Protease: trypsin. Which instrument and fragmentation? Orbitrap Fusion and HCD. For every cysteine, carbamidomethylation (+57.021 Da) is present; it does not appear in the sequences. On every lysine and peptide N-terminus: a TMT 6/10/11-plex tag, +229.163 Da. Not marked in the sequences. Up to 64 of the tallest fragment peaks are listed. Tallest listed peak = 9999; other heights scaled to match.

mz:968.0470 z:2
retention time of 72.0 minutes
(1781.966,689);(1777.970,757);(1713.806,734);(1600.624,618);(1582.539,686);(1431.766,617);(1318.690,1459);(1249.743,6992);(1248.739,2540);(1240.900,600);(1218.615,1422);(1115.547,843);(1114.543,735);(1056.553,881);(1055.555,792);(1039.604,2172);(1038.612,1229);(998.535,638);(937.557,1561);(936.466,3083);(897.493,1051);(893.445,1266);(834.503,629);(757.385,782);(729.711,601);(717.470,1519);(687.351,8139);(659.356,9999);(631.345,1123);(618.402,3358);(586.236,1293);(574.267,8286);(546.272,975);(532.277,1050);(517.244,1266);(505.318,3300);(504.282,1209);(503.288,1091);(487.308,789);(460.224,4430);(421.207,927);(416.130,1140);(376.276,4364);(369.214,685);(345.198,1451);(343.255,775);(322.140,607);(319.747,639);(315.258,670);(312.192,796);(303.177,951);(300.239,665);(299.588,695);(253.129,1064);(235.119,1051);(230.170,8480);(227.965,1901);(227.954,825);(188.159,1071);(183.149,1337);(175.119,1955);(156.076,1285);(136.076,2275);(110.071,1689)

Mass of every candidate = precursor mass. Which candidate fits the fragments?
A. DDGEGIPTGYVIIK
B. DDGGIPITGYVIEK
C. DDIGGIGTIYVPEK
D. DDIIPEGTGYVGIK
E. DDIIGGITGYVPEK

B = DDGGIPITGYVIEK. b and y ions matched: 4 for A, 16 for B, 6 for C, 3 for D and 4 for E.

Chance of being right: 99%
Marked peaks: 136.076 (imm Y) | 230.170 (tag ion) | 312.192 (internal PIT) | 322.140 (internal TGY) | 345.198 (b1) | 369.214 (internal PITG) | 376.276 (y1) | 421.207 (internal TGYV) | 460.224 (b2) | 487.308 (y2-H2O) | 505.318 (y2) | 517.244 (b3) | 532.277 (internal PITGY) | 546.272 (a4) | 574.267 (b4) | 618.402 (y3) | 631.345 (internal PITGYV) | 659.356 (a5) | 687.351 (b5) | 717.470 (y4) | 897.493 (b7) | 937.557 (y6) | 998.535 (b8) | 1038.612 (y7) | 1055.555 (b9) | 1056.553 (b9 isotope) | 1218.615 (b10) | 1248.739 (y9)